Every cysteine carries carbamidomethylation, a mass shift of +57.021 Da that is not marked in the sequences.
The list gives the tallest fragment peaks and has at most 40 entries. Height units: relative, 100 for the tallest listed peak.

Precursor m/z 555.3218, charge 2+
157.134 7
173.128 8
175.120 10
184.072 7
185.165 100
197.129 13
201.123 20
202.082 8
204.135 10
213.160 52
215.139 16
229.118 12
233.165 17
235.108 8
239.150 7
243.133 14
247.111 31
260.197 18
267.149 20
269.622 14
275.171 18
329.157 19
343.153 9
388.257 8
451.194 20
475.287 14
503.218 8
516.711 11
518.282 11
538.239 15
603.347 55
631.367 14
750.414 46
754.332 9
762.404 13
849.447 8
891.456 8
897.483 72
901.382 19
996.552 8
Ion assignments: 185.165 a2, 897.483 y9, 603.347 y7, 213.160 b2, 750.414 y8, 201.123 internal SL, 275.171 y3, 475.287 y5, 204.135 y2, 996.552 y10, 388.257 y4, 173.128 internal SL-CO
Potential peptides:
  IVFFGASLAGK | secure, 99%
Modified residues: none | Explained intensity: 53% | Cleavages seen: 8 of 10 | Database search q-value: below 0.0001 | Precursor neutral mass: 1108.629 Da
Probably mixed in: HRDEFSEMLEELK (3+), giving 260.197 y2, 518.282 y4, 538.239 b4, 631.367 y5, 762.404 y6, 891.456 y7, 901.382 b7

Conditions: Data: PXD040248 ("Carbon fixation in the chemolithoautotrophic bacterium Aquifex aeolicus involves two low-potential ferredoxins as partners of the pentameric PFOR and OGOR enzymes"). The sample under study is from Aquifex aeolicus. Sample conditions: strain: VF5; material: cells; medium: SME mineral medium with thiosulfate under H2/CO2; time: late exponential phase; extract: total protein extract (5% SDS), S-Trap digestion. Proteins were digested with trypsin. Peptides were fragmented with HCD and the spectra were recorded on Q Exactive.